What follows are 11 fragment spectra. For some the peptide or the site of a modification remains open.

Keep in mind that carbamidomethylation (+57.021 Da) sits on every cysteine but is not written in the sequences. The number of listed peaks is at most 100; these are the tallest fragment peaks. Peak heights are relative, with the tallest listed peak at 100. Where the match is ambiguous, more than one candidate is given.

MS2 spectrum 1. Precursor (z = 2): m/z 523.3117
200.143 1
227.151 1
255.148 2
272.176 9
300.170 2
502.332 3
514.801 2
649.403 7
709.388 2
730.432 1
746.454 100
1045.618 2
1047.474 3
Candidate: WIPFLK(+86.04)R
Match confidence: probable, 90%
Bond coverage: 3 of 6
Organism: Mus musculus
Observed mass: 1044.609 Da
Residues whose order the peaks leave open: W1-I2, L5-R7
Fragment matches: 272.176 (a2), 300.170 (b2), 502.332 (y3), 514.801 (parent-NH3²⁺), 649.403 (y4), 746.454 (y5), 1045.618 (parent)

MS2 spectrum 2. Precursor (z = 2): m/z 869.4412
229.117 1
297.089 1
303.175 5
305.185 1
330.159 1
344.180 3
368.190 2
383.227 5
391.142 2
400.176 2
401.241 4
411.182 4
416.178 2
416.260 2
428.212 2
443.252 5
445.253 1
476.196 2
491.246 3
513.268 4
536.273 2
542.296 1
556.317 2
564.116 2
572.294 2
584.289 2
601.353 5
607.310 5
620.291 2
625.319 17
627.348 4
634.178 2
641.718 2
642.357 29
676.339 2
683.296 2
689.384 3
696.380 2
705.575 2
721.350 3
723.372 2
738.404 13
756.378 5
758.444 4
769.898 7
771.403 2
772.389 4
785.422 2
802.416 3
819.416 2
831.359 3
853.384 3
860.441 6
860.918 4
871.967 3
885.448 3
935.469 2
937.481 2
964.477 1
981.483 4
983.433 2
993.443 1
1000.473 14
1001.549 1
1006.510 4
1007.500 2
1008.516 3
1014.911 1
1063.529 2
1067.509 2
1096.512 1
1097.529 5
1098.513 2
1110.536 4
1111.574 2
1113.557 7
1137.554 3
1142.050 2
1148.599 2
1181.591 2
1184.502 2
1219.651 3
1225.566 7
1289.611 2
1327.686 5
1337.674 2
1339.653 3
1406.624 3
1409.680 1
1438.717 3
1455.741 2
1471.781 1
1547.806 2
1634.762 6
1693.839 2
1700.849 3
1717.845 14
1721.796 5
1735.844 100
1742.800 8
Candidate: SIVTLSMAK(+86.04)TEDTQK
Match confidence: unlikely, 35%
Next best: none of these - likely, 65%
Observed mass: 1736.868 Da
Fragment matches: 383.227 (b4-H2O), 401.241 (b4), 491.246 (y4), 601.353 (b6), 620.291 (y5), 721.350 (y6), 723.372 (b13-H2O²⁺), 785.422 (b8-H2O), 860.441 (parent-H2O²⁺), 935.469 (y7), 1006.510 (y8), 1137.554 (y9), 1337.674 (y11), 1438.717 (y12)

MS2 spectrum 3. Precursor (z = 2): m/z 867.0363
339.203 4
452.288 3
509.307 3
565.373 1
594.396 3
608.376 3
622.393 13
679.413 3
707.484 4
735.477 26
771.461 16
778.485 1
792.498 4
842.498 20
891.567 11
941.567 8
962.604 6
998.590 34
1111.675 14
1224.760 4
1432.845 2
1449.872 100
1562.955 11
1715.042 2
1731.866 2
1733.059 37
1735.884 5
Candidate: GLLPQLLGVAPEK(+86.04)AIK
Match confidence: probable, 85%
Next best: none of these - unlikely, 15%
Bond coverage: 8 of 15
Observed mass: 1732.058 Da
Residues whose order the peaks leave open: G1-L2, P4-Q5, P11-K16
Fragment matches: 339.203 (int LPQ), 452.288 (int LLPQ), 509.307 (b5), 594.396 (a6), 608.376 (int PQLLGV), 622.393 (b6), 707.484 (a7), 735.477 (b7), 771.461 (y6), 792.498 (b8), 842.498 (y7), 891.567 (b9), 941.567 (y8), 962.604 (b10), 998.590 (y9), 1111.675 (y10), 1224.760 (y11), 1432.845 (y13-NH3), 1449.872 (y13), 1562.955 (y14), 1733.059 (parent)

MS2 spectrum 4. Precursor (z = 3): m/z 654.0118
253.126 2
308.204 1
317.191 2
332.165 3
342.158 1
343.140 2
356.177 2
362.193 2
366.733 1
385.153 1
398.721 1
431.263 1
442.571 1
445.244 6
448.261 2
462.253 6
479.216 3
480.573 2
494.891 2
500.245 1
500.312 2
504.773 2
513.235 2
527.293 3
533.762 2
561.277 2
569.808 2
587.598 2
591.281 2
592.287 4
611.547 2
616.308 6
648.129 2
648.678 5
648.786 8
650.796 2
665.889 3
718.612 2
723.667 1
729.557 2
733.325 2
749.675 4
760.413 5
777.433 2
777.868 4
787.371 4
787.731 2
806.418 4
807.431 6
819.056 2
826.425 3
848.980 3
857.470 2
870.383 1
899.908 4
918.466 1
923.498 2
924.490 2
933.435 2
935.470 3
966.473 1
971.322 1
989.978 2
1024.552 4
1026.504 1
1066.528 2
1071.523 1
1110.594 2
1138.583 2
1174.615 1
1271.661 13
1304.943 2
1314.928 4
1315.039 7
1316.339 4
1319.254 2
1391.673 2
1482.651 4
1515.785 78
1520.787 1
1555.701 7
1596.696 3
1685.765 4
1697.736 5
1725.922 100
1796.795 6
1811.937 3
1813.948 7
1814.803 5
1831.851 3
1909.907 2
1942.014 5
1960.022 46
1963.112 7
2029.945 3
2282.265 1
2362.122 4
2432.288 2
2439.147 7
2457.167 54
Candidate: FSPIPFPPLSYK(+86.04)HDTK
Match confidence: unlikely, 30%
Next best: none of these - likely, 70%
Observed mass: 1959.014 Da
Fragment matches: 332.165 (b3), 445.244 (b4), 500.245 (y4), 806.418 (y13-NH3²⁺), 1174.615 (y9), 1271.661 (y10), 1515.785 (y12), 1725.922 (y14), 1960.022 (parent)

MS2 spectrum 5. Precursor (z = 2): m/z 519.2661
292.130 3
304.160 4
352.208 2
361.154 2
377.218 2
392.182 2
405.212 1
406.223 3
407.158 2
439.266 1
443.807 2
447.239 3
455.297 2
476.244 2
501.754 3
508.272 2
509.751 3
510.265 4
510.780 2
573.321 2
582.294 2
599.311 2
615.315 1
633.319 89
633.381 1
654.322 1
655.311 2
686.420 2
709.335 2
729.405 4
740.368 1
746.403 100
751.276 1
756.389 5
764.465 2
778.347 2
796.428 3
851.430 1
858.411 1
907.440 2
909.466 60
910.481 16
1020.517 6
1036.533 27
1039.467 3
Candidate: GAYLDK(+86.04)ER
Match confidence: probable, 90%
Bond coverage: 4 of 7
Organism: Mus musculus
Observed mass: 1036.518 Da
Residues whose order the peaks leave open: G1-A2, D5-K6, E7-R8
Fragment matches: 292.130 (b3), 304.160 (y2), 377.218 (a4), 392.182 (int YLD), 405.212 (b4), 510.265 (parent-H2O²⁺), 615.315 (y4-H2O), 633.319 (y4), 746.403 (y5), 909.466 (y6)

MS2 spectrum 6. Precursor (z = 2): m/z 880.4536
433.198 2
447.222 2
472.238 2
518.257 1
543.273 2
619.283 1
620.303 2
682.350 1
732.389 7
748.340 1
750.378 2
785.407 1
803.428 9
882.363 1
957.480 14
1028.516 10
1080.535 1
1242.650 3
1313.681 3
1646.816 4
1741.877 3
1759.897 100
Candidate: IFDAAK(+86.04)APIQWEER
Match confidence: probable, 90%
Bond coverage: 8 of 13
Organism: Mus musculus
Observed mass: 1758.893 Da
Residues whose order the peaks leave open: D3-A4, P8-Q10, E12-R14
Fragment matches: 433.198 (y3), 447.222 (b4), 472.238 (int DAAK(+86.04)), 518.257 (b5), 619.283 (y4), 732.389 (b6), 750.378 (y12²⁺), 803.428 (b7), 957.480 (y7), 1028.516 (y8), 1242.650 (y9), 1313.681 (y10), 1646.816 (y13), 1759.897 (parent)

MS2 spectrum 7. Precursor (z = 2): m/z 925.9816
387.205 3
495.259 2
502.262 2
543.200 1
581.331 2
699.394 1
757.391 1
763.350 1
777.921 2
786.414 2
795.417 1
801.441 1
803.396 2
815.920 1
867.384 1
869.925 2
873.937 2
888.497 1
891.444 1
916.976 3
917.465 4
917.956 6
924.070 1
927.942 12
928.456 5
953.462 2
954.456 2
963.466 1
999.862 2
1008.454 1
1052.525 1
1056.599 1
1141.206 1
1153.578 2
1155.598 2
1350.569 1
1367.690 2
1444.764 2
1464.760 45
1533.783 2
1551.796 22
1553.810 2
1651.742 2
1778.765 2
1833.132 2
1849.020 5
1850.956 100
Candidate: LWSPK(+86.04)TVTDLENAYK
Match confidence: probable, 90%
Bond coverage: 6 of 14
Organism: Mus musculus
Observed mass: 1849.949 Da
Residues whose order the peaks leave open: L1-W2, P4-K5, T8-E11, N12-K15
Fragment matches: 387.205 (b3), 495.259 (y4), 916.976 (parent-H2O²⁺), 917.465 (parent-NH3²⁺), 953.462 (y8), 1052.525 (y9), 1153.578 (y10), 1464.760 (y12), 1533.783 (y13-H2O), 1551.796 (y13), 1850.956 (parent)

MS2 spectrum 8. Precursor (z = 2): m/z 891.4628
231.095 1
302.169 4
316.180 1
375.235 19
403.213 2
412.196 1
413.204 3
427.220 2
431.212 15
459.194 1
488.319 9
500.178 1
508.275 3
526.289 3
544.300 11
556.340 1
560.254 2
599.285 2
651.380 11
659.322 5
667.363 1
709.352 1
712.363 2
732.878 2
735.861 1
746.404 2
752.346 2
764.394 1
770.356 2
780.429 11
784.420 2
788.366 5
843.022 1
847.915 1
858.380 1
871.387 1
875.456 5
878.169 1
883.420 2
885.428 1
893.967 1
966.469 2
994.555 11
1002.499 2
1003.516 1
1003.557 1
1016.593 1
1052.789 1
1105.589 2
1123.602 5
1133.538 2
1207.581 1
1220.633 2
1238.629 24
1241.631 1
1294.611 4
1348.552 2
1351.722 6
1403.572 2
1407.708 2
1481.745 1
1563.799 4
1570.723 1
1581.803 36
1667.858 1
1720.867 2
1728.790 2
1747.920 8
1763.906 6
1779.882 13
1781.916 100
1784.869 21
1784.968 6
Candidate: TVTEIDEK(+86.04)EYISLR
Match confidence: probable, 90%
Bond coverage: 10 of 13
Organism: Mus musculus
Observed mass: 1780.911 Da
Residues whose order the peaks leave open: T1-V2, S12-R14
Fragment matches: 302.169 (b3), 375.235 (y3), 413.204 (b4-H2O), 431.212 (b4), 488.319 (y4), 526.289 (b5-H2O), 544.300 (b5), 651.380 (y5), 659.322 (b6), 667.363 (y10-H2O²⁺), 770.356 (b7-H2O), 780.429 (y6), 788.366 (b7), 994.555 (y7), 1002.499 (b8), 1105.589 (y8-H2O), 1123.602 (y8), 1220.633 (y9-H2O), 1238.629 (y9), 1294.611 (b10), 1351.722 (y10), 1407.708 (b11), 1563.799 (y12-H2O), 1581.803 (y12), 1781.916 (parent)

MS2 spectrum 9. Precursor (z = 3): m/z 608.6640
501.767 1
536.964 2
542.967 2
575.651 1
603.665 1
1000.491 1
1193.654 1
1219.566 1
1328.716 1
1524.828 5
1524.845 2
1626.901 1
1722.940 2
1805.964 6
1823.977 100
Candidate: TPTPVHYKPHGTK(+86.04)FK
Match confidence: unlikely, 20%
Next best: TPTPVHYK(+86.04)PHGTKFK - unlikely, 15%; TPTPVHYKPHGTKFK(+86.04) - unlikely, 5%; none of these - possible, 60%
The site of the modification is ambiguous.
Observed mass: 1822.970 Da
Fragment matches (first sequence): 1328.716 (y10), 1524.828 (y12), 1722.940 (y14), 1823.977 (parent)

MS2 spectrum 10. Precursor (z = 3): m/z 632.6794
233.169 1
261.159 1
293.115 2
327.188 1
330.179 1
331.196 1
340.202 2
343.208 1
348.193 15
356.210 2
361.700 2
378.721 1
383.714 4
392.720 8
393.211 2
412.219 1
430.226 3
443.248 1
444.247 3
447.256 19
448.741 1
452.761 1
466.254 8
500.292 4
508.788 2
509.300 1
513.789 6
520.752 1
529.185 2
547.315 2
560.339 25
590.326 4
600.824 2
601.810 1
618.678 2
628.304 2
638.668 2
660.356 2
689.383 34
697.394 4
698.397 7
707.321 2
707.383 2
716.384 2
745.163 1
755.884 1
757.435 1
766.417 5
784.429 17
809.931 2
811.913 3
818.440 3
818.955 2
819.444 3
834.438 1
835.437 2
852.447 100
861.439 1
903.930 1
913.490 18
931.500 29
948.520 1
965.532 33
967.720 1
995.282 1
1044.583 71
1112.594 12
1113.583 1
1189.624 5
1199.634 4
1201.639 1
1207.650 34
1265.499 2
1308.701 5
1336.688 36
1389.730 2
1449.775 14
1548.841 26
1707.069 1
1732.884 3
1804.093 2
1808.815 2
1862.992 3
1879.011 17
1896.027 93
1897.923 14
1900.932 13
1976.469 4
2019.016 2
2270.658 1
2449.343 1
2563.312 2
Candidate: GRPATK(+86.04)SFLYEIVSNK
Match confidence: probable, 90%
Bond coverage: 10 of 15
Organism: Mus musculus
Observed mass: 1895.016 Da
Residues whose order the peaks leave open: G1-T5, N15-K16
Fragment matches: 261.159 (y2), 293.115 (int YE), 330.179 (y3-H2O), 340.202 (b6-H2O²⁺), 348.193 (int SFL), 383.714 (b7-H2O²⁺), 392.720 (b7²⁺), 430.226 (y4-NH3), 447.256 (y4), 466.254 (b8²⁺), 513.789 (b9-H2O²⁺), 560.339 (y5), 689.383 (y6), 697.394 (b6), 707.383 (y11²⁺), 716.384 (b12-H2O²⁺), 766.417 (b7-H2O), 784.429 (b7), 809.931 (b14-NH3²⁺), 818.440 (b14²⁺), 834.438 (y7-H2O), 852.447 (y7), 913.490 (b8-H2O), 931.500 (b8), 948.520 (parent²⁺), 965.532 (y8), 1044.583 (b9), 1112.594 (y9), 1189.624 (b10-H2O), 1199.634 (y10), 1207.650 (b10), 1308.701 (a11), 1336.688 (b11), 1449.775 (b12), 1548.841 (b13), 1732.884 (b15-NH3), 1896.027 (parent)

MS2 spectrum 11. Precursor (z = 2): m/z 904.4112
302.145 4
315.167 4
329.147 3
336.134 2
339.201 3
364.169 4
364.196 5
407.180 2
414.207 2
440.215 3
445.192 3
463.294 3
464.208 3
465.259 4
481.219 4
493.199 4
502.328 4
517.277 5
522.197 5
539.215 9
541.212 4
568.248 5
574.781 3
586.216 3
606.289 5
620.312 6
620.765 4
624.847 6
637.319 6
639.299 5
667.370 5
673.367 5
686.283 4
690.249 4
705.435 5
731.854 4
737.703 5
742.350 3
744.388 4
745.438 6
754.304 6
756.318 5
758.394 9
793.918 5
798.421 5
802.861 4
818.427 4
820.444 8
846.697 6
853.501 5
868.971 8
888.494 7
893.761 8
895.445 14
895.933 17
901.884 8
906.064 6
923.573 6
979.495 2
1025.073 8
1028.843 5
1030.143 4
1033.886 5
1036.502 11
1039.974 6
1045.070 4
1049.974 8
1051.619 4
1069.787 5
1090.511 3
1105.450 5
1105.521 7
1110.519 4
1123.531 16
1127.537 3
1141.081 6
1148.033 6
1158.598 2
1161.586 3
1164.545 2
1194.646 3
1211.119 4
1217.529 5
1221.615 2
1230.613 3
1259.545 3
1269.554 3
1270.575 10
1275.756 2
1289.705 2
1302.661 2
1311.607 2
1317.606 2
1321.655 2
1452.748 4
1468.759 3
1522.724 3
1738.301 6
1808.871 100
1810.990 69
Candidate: GFMAMFSSEK(+86.04)LECGK
Match confidence: possible, 40%
Next best: none of these - possible, 60%
Observed mass: 1806.808 Da
Fragment matches: 336.134 (b3), 364.169 (y3), 407.180 (b4), 493.199 (y4), 606.289 (y5), 754.304 (b7-H2O), 1036.502 (y8), 1105.521 (y9-H2O), 1123.531 (y9), 1270.575 (y10)

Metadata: The sample is from Mus musculus. Protease: trypsin. Acquisition was done on timsTOF Pro. The peak lists were processed by MaxQuant, which moves fragments of known charge to their 1+ m/z.